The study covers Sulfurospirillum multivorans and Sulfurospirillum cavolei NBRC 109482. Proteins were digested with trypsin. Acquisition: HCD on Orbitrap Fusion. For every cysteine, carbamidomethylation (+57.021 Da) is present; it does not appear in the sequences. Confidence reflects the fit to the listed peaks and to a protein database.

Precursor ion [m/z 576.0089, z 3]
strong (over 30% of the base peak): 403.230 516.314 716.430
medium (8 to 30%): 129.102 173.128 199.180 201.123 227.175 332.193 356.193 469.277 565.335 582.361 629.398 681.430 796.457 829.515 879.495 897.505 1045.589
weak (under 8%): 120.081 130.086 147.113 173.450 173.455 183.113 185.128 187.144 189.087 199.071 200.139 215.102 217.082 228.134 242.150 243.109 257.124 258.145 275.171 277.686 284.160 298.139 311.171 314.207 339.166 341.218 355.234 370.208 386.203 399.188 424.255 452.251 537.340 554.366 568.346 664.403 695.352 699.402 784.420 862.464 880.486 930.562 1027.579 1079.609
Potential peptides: {"LLQNIVDTISLIAGQK": 0.99}
PTMs: none; Theoretical neutral mass: 1725.0036 Da; Precursor error: +0.7 ppm; Cleavages seen: 14 of 15; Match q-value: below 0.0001; From protein: Large ribosomal subunit protein uL5 (rplE, A0AA86AQP0); Residues: 49-64; Organism: Sulfurospirillum multivorans; Precursor neutral mass: 1725.005 Da
Fragment annotation: y1 147.113; y2 275.171; y3 332.193; y4 403.230; y5 516.314; y6 629.398; y7 716.430; y8 829.515; y9 930.562; y10 1045.589; b2 227.175; b3 355.234; b4 469.277; b5 582.361; b6 681.430; b7 796.457; b8 897.505; y1-H2O 129.102; y1-NH3 130.086; y2-NH3 258.145; y4-NH3 386.203; y7-NH3 699.402; y10-H2O 1027.579; b4-NH3 452.251; b5-NH3 565.335; b6-NH3 664.403; b8-H2O 879.495; b8-NH3 880.486; b10-H2O 1079.609; a2 199.180; a5 554.366; int IS-CO 173.128; int IS-H2O 183.113; int IA 185.128; int DT-CO 189.087; int DT-H2O 199.071; int NI-CO 200.139; int IS 201.123; int VD 215.102; int DT 217.082; int NI 228.134; int LQ 242.150; int QN 243.109; int AGQ 257.124; int ISL 314.207; int LQN 356.193; int IAGQ 370.208